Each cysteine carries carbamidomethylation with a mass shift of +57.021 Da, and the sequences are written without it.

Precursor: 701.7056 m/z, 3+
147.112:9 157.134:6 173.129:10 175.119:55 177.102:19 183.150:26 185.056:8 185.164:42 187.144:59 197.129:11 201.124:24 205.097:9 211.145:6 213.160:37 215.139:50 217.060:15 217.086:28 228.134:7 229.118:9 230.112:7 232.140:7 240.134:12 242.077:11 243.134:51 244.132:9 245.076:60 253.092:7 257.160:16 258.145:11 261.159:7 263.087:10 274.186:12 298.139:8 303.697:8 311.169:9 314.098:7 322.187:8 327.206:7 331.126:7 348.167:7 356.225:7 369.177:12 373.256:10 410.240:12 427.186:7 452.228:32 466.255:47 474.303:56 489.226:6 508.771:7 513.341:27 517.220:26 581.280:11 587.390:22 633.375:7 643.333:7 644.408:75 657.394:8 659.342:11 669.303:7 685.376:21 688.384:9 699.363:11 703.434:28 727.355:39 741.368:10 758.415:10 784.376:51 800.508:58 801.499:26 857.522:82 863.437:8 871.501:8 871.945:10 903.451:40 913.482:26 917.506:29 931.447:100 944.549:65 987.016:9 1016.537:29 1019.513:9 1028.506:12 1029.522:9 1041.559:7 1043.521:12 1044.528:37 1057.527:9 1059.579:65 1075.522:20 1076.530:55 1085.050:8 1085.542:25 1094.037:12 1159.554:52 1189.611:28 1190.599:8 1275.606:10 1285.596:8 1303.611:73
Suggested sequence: MDNRPIGFLDSGVGGLTVVR (0.99)
Modifications: none; Monoisotopic mass: 2102.0943 Da; Mass error: +0.3 ppm; Matched intensity: 56%; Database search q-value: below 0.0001; Protein: Glutamate racemase (murI, Q8DSQ5); Neutral mass: 2102.095 Da; Residues the ladder does not order: M1-R4, P5-I6, V13-G14
Peak labels: 173.13 (internal-TV-CO), 175.12 (y1), 177.10 (internal-GF-CO), 183.15 (internal-PI-CO), 187.14 (internal-LT-CO), 197.13 (internal-LT-H2O), 201.12 (internal-TV), 205.10 (internal-GF), 211.15 (internal-PI), 215.14 (internal-LT), 228.13 (internal-GGL), 229.12 (internal-LD), 257.16 (y2-NH3), 261.16 (internal-FL), 274.19 (y2), 356.23 (y3-NH3), 373.26 (y3), 474.30 (y4), 489.23 (a4), 517.22 (b4), 587.39 (y5), 644.41 (y6), 699.36 (a6), 727.36 (b6), 784.38 (b7), 800.51 (y8), 857.52 (y9), 903.45 (a8), 931.45 (b8), 944.55 (y10), 1016.54 (a9), 1041.56 (y11-H2O), 1044.53 (b9), 1059.58 (y11), 1159.55 (b10), 1285.60 (b12-H2O), 1303.61 (b12)

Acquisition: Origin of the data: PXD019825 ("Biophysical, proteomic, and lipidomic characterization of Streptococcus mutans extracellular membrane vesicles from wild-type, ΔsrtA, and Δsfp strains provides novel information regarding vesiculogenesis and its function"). The biological material was derived from Streptococcus mutans serotype C. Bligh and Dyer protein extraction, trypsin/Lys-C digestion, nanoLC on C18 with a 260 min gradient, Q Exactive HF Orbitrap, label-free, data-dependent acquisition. Conditions of this sample: material: cytoplasmic membrane; medium: Terleckyj defined medium; genotype: srtA deletion. Digestion was done with trypsin. The mass spectrometer was Q Exactive HF.